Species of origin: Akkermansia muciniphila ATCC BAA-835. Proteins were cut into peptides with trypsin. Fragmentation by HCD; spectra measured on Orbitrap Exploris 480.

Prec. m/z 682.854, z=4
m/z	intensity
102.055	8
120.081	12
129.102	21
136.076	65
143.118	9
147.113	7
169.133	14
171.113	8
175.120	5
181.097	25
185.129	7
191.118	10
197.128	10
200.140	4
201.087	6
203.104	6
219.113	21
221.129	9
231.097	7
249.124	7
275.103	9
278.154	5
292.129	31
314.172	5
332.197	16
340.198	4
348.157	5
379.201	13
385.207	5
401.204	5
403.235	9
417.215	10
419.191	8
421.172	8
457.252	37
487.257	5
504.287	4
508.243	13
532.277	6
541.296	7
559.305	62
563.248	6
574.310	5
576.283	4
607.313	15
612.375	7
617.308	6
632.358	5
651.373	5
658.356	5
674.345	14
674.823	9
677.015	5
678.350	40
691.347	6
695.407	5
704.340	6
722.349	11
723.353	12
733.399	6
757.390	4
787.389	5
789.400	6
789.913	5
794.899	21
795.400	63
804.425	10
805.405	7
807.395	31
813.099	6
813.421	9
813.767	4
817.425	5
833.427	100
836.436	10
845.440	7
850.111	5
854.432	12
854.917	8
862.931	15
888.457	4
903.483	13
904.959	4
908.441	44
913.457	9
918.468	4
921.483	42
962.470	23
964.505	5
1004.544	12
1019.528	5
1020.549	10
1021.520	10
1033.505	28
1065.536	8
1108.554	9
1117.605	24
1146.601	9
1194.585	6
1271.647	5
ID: YQEAAKLVTPNKNYSITEAVETMK
Estimated confidence: 99%
PTMs: none | Elemental formula: C120H194N30O40S | Theoretical neutral mass: 2727.3789 Da | Bond coverage: 18 of 23 | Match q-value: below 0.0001 | Taxon: Akkermansia muciniphila | Neutral mass: 2727.387 Da | Order not shown by the fragments: Y1-Q2, P10-N11, K12-Y14
Fragment matches: imm E (102.055) | y1-H2O (129.102) | imm Y (136.076) | y1 (147.113) | y3-H2O++ (181.097) | b2-NH3 (275.103) | y2 (278.154) | b2 (292.129) | internal-PNK (340.198) | y3 (379.201) | internal-TEAV (401.204) | b3 (421.172) | y4 (508.243) | b5 (563.248) | y5 (607.313) | internal-PNKNY (617.308) | y6 (678.350) | b6 (691.347) | internal-PNKNYS (704.340) | y13++ (757.390) | b7-NH3 (787.389) | b7 (804.425) | y14-H2O++ (805.405) | y7 (807.395) | y22+++ (813.099) | b15-H2O++ (845.440) | b15++ (854.432) | y15++ (862.931) | b8 (903.483) | y8 (908.441) | y16++ (913.457) | b9 (1004.544) | y18++ (1019.528) | y9 (1021.520) | y10 (1108.554)
Looks chimeric with: FTPVSTTMLVNR (2+), giving y1 (175.120) | b2 (249.124) | b5 (532.277) | y5 (632.358) | y6 (733.399) | y8 (921.483) | y9 (1020.549) | y10 (1117.605)